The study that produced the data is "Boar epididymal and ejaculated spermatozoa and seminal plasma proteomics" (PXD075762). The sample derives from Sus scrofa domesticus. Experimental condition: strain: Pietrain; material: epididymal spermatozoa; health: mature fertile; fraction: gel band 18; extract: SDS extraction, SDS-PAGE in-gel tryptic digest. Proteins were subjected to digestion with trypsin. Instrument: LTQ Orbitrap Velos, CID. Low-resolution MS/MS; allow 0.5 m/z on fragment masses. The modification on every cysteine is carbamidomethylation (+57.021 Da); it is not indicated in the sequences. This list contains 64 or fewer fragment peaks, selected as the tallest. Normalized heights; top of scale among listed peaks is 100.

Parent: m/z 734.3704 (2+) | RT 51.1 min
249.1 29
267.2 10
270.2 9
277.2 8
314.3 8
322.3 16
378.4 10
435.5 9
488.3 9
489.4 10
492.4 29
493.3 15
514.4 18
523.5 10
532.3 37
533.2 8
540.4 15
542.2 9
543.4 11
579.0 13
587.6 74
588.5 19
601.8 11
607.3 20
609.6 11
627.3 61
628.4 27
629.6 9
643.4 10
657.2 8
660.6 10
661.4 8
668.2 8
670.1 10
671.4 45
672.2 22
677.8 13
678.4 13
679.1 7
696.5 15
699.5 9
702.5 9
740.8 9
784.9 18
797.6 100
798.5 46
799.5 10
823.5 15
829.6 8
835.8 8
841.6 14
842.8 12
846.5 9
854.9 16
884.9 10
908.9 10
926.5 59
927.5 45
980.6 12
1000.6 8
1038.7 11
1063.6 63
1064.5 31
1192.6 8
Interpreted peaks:
322.3 → y(2)
540.4 → y(4)
627.3 → y(5)
797.6 → y(7)
926.5 → y(8)
1063.6 → y(9)
532.3 → y(9)++
277.2 → b(2)
671.4 → b(5)
841.6 → b(7)
823.5 → b(7)-H2O
249.1 → a(2)
514.4 → a(4)
643.4 → a(5)
628.4 → y(5) iso1
672.2 → b(5) iso1
798.5 → y(7) iso1
927.5 → y(8) iso1
1064.5 → y(9) iso1
Sequences that fit: {"IYQHEGISAFFR": "99%"}
Calculated monoisotopic mass: 1466.7306 Da | Share of listed intensity explained: 54% | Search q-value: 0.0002 | Measured neutral mass: 1466.726 Da